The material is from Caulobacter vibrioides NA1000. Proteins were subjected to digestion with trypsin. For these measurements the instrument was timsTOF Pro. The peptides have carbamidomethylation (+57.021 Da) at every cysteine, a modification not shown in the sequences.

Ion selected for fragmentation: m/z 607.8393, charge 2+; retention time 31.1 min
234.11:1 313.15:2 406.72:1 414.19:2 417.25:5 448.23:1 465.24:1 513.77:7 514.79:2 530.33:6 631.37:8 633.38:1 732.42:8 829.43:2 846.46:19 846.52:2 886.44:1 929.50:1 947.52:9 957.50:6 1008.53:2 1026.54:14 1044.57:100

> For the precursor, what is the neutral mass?
From (m/z − 1.00728) × 2 we get 1213.664 Da.

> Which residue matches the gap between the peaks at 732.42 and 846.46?
The observed gap, 114.04, agrees with the residue mass of asparagine (N), 114.04.

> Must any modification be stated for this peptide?
None.

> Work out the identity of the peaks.
417.25 -> y3 | 530.33 -> y4 | 631.37 -> y5 | 732.42 -> y6 | 846.46 -> y7 | 947.52 -> y8 | 1044.57 -> y9 | 929.50 -> y8-H2O | 465.24 -> b5-H2O

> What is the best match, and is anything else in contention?
GLPTNTTLLER (99%)